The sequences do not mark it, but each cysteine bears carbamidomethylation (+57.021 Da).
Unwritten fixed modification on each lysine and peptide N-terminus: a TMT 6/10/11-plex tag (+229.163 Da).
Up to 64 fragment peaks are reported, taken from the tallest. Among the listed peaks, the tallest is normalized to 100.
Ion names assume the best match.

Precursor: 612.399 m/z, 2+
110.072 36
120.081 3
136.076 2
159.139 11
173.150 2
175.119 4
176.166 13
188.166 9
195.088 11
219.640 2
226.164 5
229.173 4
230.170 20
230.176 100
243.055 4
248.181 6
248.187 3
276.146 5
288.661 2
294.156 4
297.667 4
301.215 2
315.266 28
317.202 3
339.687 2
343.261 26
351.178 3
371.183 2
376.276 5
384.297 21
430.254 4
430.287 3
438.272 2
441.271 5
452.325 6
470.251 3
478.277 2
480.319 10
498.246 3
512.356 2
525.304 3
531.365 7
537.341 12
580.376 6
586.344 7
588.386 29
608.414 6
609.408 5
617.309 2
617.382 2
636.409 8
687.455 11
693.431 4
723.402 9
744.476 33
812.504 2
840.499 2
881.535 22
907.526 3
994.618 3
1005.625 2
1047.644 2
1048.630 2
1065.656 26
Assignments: {"immonium H": 110.072, "cleaved tag": 230.170, "b1": 343.261, "y1": 376.276, "y6++": 441.271, "a2": 452.325, "b2": 480.319, "b3": 537.341, "y4": 687.455, "y5": 744.476, "y6": 881.535}
Call: LHGTLPK (75%)
Observed mass: 1222.783 Da

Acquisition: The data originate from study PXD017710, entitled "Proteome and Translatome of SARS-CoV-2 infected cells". The biological material was derived from Homo sapiens. Human cells were infected with SARS-CoV-2 and their proteome and translatome were profiled at 2, 6, 10 and 24 hours after infection. Samples were multiplexed with TMT labelling, with a bridge channel of control sample, and the pooled multiplex was fractionated by high-pH reversed-phase chromatography. The sample: run type: fraction series; material: cells; fraction: 8. Proteins were proteolysed with trypsin. Run on Q Exactive HF, fragmented with HCD.